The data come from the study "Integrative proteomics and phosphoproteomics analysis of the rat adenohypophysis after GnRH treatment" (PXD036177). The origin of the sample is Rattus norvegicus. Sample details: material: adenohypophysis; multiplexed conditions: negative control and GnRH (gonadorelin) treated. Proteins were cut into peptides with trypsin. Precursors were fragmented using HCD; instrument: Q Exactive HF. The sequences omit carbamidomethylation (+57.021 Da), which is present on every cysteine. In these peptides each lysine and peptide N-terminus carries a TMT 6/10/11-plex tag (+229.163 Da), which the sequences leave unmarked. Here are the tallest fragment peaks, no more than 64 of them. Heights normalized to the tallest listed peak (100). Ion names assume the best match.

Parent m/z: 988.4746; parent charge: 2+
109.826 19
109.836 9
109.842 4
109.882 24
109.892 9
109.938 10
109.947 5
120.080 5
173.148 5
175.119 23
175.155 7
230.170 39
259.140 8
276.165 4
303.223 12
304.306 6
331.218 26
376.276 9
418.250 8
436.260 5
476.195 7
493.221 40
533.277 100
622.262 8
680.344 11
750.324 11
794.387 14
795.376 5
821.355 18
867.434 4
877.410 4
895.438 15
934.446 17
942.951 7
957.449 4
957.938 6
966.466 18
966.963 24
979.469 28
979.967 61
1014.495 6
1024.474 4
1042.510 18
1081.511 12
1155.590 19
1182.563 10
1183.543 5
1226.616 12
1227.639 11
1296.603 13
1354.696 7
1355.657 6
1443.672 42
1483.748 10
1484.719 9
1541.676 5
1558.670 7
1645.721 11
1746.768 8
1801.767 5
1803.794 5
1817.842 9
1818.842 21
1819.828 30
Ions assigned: y1 175.119, y2 276.165, y4 493.221, y5 622.262, y6 750.324, y7 821.355, y8 934.446, y9 1081.511, y10 1182.563, y11 1296.603, y12 1443.672, y13 1558.670, y14 1645.721, b1 331.218, b2 418.250, b3 533.277, b4 680.344, b5 794.387, b6 895.438, b7 1042.510, b8 1155.590, b9 1226.616, b10 1354.696, b11 1483.748, y2-NH3 259.140, y4-NH3 476.195, y13-NH3 1541.676, b6-H2O 877.410, b7-H2O 1024.474, a1 303.223, precursor-H2O++ 979.469, precursor-NH3++ 979.967, immonium F 120.080, intact tag 230.170
Plausible peptides:
#1 TSDFNTFLAQEGCTR (confidence 99%)
Modifications: only the fixed ones
Formula: C81[13C]4H131N22[15N]O29S
Precursor mass error: +1.9 ppm
Share of listed intensity explained: 68%
Cleavages seen: 13 of 14
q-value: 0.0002
Source protein: Cysteine and histidine-rich domain-containing protein 1 (Chordc1, D4A4T9)
Residues: 199-213
Neutral mass: 1974.935 Da
Residues the ladder does not order: G12-C13